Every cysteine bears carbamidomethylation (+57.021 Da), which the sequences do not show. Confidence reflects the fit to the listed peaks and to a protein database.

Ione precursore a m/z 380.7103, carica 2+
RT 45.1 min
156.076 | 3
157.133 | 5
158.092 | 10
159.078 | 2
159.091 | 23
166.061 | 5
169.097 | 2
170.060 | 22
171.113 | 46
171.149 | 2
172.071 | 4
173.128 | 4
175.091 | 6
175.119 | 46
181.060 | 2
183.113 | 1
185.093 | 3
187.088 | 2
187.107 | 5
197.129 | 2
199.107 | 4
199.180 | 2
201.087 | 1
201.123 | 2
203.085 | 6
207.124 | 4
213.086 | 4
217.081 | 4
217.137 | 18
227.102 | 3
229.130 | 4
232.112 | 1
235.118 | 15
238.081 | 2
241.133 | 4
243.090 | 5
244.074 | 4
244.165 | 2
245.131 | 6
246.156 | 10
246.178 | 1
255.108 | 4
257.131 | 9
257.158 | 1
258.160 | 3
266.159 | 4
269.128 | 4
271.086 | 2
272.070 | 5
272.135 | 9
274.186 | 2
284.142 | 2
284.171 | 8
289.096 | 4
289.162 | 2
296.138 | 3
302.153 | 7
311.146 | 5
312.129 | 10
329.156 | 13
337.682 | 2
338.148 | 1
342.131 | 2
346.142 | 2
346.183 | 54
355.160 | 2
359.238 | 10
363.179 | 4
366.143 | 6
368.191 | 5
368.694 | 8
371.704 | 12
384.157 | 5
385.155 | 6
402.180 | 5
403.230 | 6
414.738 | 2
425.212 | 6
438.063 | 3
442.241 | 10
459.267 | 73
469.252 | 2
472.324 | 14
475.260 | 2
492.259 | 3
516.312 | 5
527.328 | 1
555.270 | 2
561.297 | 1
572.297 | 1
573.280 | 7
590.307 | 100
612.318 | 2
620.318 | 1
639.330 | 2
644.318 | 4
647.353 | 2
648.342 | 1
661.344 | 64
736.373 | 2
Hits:
1. VAMLGNR (confidence 0.99)
Elemental formula: C31H57N11O9S; Error: -0.1 ppm; Bonds covered: 6 of 6; Source protein: DNA-binding protein, putative (SPO2836, Q5LPL2); Position in protein: 163-169; Taxon: Ruegeria pomeroyi; Precursor neutral mass: 759.406 Da
Annotation:
  590.31 y5
  459.27 y4
  661.34 y6
  346.18 y3
  175.12 y1
  171.11 b2
  217.14 int(ML-CO)
  329.16 y3-NH3
  371.70 precursor-H2O²⁺
  442.24 y4-NH3
  158.09 y1-NH3
  272.14 y2-NH3
  573.28 y5-NH3
  302.15 b3
  175.09 int(AM-CO)
  245.13 int(ML)
  203.09 int(AM)
  172.07 int(GN)
  644.32 y6-NH3
  289.16 y2
  284.14 b3-H2O

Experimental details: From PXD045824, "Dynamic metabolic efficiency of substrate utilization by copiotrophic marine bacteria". Species in the dataset: Alteromonas macleodii and Ruegeria pomeroyi DSS-3. Sample details: strain: DSS-3; material: cells; medium: acetate. Proteins were cut into peptides with trypsin. These spectra were measured on Orbitrap Fusion.